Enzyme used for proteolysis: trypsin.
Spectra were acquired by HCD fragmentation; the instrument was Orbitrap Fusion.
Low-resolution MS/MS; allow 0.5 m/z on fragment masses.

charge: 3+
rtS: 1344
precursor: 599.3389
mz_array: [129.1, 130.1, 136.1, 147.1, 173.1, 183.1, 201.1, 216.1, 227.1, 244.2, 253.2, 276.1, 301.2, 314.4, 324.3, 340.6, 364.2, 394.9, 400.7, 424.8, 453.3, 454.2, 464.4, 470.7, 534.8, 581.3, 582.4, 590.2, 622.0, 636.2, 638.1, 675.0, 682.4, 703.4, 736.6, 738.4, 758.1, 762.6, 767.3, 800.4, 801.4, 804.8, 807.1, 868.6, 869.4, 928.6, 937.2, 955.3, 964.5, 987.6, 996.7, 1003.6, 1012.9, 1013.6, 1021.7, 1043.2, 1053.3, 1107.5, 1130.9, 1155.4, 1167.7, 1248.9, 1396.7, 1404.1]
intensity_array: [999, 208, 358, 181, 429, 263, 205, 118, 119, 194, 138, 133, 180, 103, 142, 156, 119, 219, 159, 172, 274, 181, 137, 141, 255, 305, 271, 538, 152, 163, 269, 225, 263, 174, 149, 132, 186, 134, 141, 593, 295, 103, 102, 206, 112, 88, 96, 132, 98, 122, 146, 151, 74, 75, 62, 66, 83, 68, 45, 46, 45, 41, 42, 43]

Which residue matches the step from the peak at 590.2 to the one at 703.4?
The peaks are 113.2 apart, matching leucine or isoleucine (L/I) with residue mass 113.1.

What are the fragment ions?
| m/z | ion |
|---|---|
| 129.1 | a1 |
| 400.7 | y7^2+ |
| 590.2 | y5 |
| 682.4 | b6 |
| 703.4 | y6 |
| 800.4 | y7 |
| 801.4 | y7 isotope |
| 928.6 | y8 |

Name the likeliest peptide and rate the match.
RTPVIDADKPISSQLR
Assignment confidence: 99%

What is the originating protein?
Cytoplasmic dynein 1 heavy chain 1 (dync1h1.L, A0A1L8F9X9), residues 120 to 135.

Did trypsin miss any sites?
Yes, 1: after R1.